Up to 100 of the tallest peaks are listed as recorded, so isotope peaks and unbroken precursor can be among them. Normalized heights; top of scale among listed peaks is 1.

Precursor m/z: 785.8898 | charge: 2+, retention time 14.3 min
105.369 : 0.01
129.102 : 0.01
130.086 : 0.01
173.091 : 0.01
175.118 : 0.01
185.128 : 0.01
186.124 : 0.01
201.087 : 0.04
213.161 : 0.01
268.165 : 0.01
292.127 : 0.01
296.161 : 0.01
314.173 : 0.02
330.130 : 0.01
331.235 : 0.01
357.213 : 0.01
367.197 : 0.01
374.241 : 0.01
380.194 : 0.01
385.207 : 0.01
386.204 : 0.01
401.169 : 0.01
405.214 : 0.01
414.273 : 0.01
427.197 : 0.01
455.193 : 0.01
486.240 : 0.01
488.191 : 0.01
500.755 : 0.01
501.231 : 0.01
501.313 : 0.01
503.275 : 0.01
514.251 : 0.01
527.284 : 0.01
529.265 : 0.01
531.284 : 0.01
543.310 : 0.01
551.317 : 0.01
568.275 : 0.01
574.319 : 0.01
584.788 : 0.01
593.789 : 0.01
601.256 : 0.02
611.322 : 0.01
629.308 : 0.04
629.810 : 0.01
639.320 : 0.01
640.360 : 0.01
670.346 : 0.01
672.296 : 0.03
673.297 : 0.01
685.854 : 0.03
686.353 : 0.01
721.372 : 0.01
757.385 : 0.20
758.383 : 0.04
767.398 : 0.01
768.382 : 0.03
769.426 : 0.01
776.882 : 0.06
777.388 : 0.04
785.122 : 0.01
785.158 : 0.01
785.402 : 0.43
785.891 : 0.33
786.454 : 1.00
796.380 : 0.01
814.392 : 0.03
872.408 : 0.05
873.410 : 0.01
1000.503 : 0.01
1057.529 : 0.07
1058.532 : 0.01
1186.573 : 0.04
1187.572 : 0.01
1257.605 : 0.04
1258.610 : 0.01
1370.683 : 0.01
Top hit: EAIAEGKDPELNER
Confidence: 0.99
PTMs: none
Calculated mass: 1569.7635 Da
Protein match: Redoxin domain protein (Celly_2267, F0RG96)
Position in protein: 397-410
Taxon: Cellulophaga lytica
Precursor neutral mass: 1569.765 Da
Annotation: 175.118 [y_1 +R], 531.284 [y_4 +LNE], 757.385 [y_6 +PE], 872.408 [y_7 +D], 1000.503 [y_8 +K], 500.755 [y_8++], 1057.529 [y_9 +G], 529.265 [y_9++], 1186.573 [y_10 +E], 593.789 [y_10++], 1257.605 [y_11 +A], 629.308 [y_11++], 1370.683 [y_12 +I], 685.854 [y_12++], 721.372 [y_13++ +A], 201.087 [b_2 +EA], 314.173 [b_3 +I], 385.207 [b_4 +A], 514.251 [b_5 +E], 814.392 [b_8 +GKD], 584.788 [y_10-H2O++], 296.161 [b_3-H2O], 367.197 [b_4-H2O], 796.380 [b_8-H2O], 568.275 [b_11-H2O++], 173.091 [a_2], 357.213 [a_4], 776.882 [p-H2O++], 785.891 [p++], 185.128 [internal AI], 186.124 [internal GK], 386.204 [internal AEGK], 629.810 [y_11++ M+1], 686.353 [y_12++ M+1], 758.383 [y_6 M+1], 777.388 [p-H2O++ M+1], 873.410 [y_7 M+1], 1058.532 [y_9 M+1], 1187.572 [y_10 M+1], 1258.610 [y_11 M+1]

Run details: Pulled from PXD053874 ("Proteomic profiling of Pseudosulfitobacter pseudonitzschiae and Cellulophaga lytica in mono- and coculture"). The study covers Cellulophaga lytica and Pseudosulfitobacter pseudonitzschiae. The peptides result from digestion with trypsin. Which instrument and fragmentation? Orbitrap Exploris 480 and HCD.